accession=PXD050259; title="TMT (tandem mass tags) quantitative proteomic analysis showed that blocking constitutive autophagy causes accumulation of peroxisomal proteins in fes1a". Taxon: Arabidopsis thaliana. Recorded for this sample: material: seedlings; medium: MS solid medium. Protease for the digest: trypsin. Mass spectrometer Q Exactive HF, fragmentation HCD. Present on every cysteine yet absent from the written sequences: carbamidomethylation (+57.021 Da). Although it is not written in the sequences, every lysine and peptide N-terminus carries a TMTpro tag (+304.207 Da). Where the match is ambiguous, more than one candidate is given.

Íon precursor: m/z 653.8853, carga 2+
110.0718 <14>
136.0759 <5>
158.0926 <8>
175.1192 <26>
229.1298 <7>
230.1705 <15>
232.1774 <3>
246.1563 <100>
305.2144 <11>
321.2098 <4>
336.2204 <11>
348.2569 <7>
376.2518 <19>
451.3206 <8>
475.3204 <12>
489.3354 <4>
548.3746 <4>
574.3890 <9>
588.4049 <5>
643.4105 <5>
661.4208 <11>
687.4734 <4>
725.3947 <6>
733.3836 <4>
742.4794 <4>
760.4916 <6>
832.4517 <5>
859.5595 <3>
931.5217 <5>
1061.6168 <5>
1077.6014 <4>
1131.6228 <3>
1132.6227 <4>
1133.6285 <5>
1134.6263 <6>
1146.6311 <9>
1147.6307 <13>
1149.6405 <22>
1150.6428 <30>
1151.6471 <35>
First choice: AVVSVVSDAR [99%]
Formula: C50[13C]7H100N14[15N]2O18; Theoretical neutral mass: 1305.7577 Da; Precursor mass error: -1.3 ppm; Bonds covered: 8 of 9; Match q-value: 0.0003; Observed mass: 1305.756 Da
Labelled peaks: 246.16 -> y2 | 175.12 -> y1 | 376.25 -> b1 | 475.32 -> b2 | 305.21 -> whole tag | 661.42 -> b4 | 574.39 -> b3 | 158.09 -> y1-NH3 | 348.26 -> a1 | 229.13 -> y2-NH3 | 760.49 -> b5 | 643.41 -> b4-H2O | 832.45 -> y8 | 931.52 -> y9 | 1061.62 -> b8 | 733.38 -> y7 | 742.48 -> b5-H2O | 859.56 -> b6